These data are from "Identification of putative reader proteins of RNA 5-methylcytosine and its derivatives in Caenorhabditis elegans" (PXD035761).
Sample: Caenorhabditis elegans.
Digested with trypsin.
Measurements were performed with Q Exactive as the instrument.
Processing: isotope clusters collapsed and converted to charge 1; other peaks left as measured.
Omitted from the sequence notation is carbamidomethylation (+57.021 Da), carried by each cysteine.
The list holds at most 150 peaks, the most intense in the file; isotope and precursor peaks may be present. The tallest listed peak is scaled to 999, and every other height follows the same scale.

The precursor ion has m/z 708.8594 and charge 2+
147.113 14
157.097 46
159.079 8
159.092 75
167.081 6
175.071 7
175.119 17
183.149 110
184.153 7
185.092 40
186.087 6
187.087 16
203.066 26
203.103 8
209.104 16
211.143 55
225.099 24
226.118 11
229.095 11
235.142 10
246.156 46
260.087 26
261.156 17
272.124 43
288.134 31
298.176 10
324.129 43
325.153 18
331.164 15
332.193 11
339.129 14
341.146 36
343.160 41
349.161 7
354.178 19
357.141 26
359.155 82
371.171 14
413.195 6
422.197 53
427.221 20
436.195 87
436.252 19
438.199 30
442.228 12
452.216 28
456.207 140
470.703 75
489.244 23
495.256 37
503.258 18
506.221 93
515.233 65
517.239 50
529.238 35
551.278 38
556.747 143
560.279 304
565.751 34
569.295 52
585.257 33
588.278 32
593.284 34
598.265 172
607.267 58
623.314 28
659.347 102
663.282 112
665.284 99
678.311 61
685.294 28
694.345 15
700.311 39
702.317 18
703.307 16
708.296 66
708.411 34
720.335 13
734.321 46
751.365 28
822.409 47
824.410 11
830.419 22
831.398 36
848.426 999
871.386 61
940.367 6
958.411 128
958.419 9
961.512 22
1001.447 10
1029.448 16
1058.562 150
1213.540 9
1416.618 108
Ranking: {"VGDSPIPGAGAYANK": 0.99}
PTMs: none; Calculated mass: 1415.7045 Da; Error: -0.2 ppm; Explained intensity: 40%; Cleavages seen: 12 of 14; Organism: Caenorhabditis elegans; Residues the ladder does not order: V1-G2, G10-A11
Ion assignments: 147.11 y1; 157.10 b2; 186.09 int. GAG; 226.12 int. PGA; 260.09 int. GDS; 261.16 y2; 272.12 b3; 298.18 int. SPI; 331.16 a4; 332.19 y3; 341.15 b4-H2O; 354.18 int. PGAGA; 357.14 int. GDSP; 359.16 b4; 436.25 int. PIPGA; 438.20 b5-H2O; 456.21 b5; 495.26 y4; 517.24 int. PGAGAY; 551.28 b6-H2O; 569.30 b6; 623.31 y6; 694.35 y7; 751.37 y8; 831.40 y9-NH3; 848.43 y9; 961.51 y10; 1058.56 y11